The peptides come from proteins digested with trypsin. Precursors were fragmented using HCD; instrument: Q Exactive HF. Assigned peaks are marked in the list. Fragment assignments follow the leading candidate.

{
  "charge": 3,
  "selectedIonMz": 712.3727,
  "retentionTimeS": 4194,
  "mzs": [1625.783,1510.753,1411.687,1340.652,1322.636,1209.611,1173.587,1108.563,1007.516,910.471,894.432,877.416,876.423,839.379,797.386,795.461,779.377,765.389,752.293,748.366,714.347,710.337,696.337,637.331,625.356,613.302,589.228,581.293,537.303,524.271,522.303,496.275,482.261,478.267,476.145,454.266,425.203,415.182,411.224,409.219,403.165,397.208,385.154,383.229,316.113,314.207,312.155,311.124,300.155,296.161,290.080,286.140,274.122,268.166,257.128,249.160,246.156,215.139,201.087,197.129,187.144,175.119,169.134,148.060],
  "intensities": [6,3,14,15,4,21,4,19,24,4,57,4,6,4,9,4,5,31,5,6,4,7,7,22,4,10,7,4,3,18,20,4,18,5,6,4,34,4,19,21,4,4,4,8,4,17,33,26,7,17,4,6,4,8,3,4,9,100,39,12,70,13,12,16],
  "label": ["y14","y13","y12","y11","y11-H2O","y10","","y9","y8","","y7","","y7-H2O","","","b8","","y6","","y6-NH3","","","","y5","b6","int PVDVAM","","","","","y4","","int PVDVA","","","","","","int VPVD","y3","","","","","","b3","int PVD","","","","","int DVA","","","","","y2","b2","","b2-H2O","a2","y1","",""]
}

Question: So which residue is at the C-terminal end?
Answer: That is arginine (R).

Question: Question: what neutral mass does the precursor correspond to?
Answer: 2134.096 Da, which is the difference m/z − 1.00728 multiplied by 3.

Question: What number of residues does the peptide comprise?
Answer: It has 19 residues.

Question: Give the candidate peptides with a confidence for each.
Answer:
1) TLVPVDVAMTTLEQDIYAR (0.99)

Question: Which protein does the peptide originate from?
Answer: Ribonuclease E (rne, P72656), residues 531 to 549.

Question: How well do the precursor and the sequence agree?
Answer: We calculate m/z 712.3733, so the error is -0.8 ppm.

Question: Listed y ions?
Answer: y1, y2, y3, y4, y5, y6, y7, y8, y9, y10, y11, y12, y13 and y14.

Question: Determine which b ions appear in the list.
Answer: b2, b3, b6 and b8.